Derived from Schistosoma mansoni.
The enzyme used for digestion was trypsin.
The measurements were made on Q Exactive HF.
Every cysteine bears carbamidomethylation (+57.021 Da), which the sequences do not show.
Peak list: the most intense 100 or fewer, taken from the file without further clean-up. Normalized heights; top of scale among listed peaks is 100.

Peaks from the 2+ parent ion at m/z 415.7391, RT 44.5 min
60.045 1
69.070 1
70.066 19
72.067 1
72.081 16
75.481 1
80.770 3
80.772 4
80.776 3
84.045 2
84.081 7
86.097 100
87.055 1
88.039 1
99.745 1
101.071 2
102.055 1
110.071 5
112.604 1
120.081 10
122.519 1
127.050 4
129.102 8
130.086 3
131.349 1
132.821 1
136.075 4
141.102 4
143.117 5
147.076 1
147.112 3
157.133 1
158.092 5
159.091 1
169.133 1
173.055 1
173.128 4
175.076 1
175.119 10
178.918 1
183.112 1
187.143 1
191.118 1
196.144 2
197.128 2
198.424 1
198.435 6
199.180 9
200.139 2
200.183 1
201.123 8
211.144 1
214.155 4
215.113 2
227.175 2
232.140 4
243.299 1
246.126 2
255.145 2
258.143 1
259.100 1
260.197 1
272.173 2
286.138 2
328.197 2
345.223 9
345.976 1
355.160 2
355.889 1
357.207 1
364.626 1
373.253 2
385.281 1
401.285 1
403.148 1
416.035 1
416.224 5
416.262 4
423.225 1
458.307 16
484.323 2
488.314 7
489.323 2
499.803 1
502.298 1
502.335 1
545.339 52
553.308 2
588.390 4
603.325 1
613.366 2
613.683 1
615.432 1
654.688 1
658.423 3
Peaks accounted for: immonium L/I at 86.097, y5 at 545.339, y4 at 458.307, y1 at 175.119, int LL-28 at 199.180, y3 at 345.223, int IS at 201.123, y1-17 at 158.092, int IS-28 at 173.128, y2 at 232.140, y6 at 658.423, int LL at 227.175, y2-17 at 215.113, b3 at 286.138, b4-18 at 355.160, y3-17 at 328.197, b2 at 173.055, int IS-18 at 183.112, immonium S at 60.045, immonium D at 88.039, a3 at 258.143, int LL-28 isotope at 200.183
Peptide: GDISLLGR (prob. 0.99)
PTMs: none; Calculated monoisotopic mass: 829.4658 Da; Explained intensity: 55%; Bonds covered: 6 of 7; Organism: Schistosoma mansoni; Observed mass: 829.464 Da; Residues the ladder does not order: G1-D2